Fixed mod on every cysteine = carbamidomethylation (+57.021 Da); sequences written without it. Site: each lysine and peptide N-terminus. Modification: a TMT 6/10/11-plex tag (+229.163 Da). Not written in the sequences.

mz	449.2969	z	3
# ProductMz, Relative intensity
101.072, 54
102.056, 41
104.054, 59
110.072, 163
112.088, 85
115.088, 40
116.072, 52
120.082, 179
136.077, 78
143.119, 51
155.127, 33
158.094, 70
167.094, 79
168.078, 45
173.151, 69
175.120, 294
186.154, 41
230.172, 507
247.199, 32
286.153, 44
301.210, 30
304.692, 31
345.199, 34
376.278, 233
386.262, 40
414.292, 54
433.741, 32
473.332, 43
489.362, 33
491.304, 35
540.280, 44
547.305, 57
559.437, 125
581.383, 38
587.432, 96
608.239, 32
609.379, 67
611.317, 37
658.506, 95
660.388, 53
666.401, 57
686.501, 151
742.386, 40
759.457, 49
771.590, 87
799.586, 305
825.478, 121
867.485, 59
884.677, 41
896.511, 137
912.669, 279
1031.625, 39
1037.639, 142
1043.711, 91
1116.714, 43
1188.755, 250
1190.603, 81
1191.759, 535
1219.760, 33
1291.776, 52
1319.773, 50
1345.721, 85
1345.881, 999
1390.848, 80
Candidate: KVILMQR
Posterior probability: 0.99
Other contenders: none found
Modifications: only the fixed ones; Calculated mass: 1344.8681 Da; Intensity explained: 50%; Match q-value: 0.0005; Taxon: Cupriavidus necator; Neutral mass: 1344.869 Da; Order taken from the database: none
Explained peaks: y1 175.120, y4 547.305, y5 660.388, y6 759.457, b1 587.432, b2 686.501, b3 799.586, b4 912.669, b5 1043.711, y1-NH3 158.094, y2-NH3 286.153, a1 559.437, a2 658.506, a3 771.590, a4 884.677, precursor 1345.881, imm. Q 101.072, imm. M 104.054, imm. R-NH3 112.088, cleaved tag 230.172

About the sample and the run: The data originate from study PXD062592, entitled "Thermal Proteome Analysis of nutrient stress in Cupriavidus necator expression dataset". The origin of the sample is Cupriavidus necator H16. Cells lysed in urea or heated over a 30–100 °C gradient then lysed; tryptic digestion, TMT-10plex labelling for thermal profiling; nano-LC C18, 300 min gradient; Q Exactive positive mode, top-12 DDA HCD; MaxQuant search. Recorded for this sample: strain: H16; material: cells. Digestion: trypsin. The instrument used was Q Exactive. Note that fragments of known charge are reported as if singly charged.